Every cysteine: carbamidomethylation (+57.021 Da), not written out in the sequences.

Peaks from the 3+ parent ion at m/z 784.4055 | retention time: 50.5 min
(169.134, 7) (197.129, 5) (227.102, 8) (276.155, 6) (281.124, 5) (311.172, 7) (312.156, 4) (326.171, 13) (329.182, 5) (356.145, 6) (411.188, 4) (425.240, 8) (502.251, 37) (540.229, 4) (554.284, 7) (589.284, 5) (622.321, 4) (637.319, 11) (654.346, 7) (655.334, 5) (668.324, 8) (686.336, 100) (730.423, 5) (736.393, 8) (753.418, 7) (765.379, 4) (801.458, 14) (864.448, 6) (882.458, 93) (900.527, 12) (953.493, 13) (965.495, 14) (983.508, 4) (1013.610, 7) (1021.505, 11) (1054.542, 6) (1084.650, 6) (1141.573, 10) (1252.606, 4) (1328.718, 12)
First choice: ISQPEVVETVQSTAPVPSPEEK
Reliability: 99%
Molecular formula: C102H167N25O38; Explained intensity: 84%; Backbone bonds with an ion: 12 of 21; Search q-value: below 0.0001; From protein: Translation initiation factor IF-2 (infB, A0AAE6IRQ9); Observed mass: 2350.195 Da; Order not shown by the fragments: I1-Q3, P4-V6, V10-Q11, A14-V16, P19-E20, E21-K22
Peak identities: 276.155 = y2, 502.251 = y4, 589.284 = y5, 686.336 = y6, 953.493 = y9, 1054.542 = y10, 1141.573 = y11, 329.182 = b3, 654.346 = b6, 753.418 = b7, 882.458 = b8, 983.508 = b9, 668.324 = y6-H2O, 1252.606 = y12-NH3, 311.172 = b3-H2O, 312.156 = b3-NH3, 637.319 = b6-NH3, 736.393 = b7-NH3, 864.448 = b8-H2O, 965.495 = b9-H2O, 169.134 = int PV-CO, 197.129 = int PV, 227.102 = int PE, 326.171 = int PEV, 356.145 = int PEE, 411.188 = int PSPE, 425.240 = int PEVV, 540.229 = int PSPEE, 554.284 = int PEVVE, 655.334 = int PEVVET

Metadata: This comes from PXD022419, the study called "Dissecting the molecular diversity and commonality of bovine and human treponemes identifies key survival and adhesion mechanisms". The sample: organism: Treponema phagedenis; material: cell pellet. Enzyme used for proteolysis: trypsin. Spectra from Q Exactive.